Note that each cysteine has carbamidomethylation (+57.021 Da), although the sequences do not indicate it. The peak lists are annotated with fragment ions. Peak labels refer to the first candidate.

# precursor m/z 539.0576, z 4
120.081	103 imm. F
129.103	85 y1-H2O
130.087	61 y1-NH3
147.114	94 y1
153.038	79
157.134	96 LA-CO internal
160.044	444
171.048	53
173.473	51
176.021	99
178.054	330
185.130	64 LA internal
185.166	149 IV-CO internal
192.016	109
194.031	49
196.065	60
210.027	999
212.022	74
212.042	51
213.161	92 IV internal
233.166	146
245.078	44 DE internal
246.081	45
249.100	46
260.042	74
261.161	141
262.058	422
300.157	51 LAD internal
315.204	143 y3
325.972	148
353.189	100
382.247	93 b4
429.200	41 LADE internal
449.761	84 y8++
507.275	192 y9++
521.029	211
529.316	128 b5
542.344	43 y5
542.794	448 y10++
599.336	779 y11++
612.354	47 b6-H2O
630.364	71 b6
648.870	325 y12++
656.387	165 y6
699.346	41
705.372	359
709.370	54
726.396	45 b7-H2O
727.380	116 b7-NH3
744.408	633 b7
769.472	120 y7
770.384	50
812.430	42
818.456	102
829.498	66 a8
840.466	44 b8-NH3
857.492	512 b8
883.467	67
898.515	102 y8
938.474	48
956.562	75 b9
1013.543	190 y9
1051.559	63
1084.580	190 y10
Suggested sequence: KGPVFTNIVLADEINRAPAK
Est. probability: 99%
Competing matches: none in contention
Modifications: none; Monoisotopic mass: 2152.2004 Da; Error: +0.4 ppm; Share of listed intensity explained: 55%; Species: Kuenenia stuttgartiensis; Neutral mass: 2152.201 Da; Order not fixed by the main ion series: K1-V4, R16-A17, P18-A19

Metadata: Species sampled: Candidatus Kuenenia stuttgartensis. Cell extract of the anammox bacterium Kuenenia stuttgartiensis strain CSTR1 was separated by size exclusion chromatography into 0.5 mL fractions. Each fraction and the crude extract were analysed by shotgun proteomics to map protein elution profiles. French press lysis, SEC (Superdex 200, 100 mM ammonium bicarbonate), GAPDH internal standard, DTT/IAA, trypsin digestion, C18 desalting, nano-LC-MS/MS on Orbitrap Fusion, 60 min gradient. Sample details: run type: fraction series; strain: CSTR1; material: cell extract; extract: size exclusion fraction F18 (0.5 mL); fraction: F18. Digestion: trypsin. Instrument used: Orbitrap Fusion. Fragmentation used: HCD.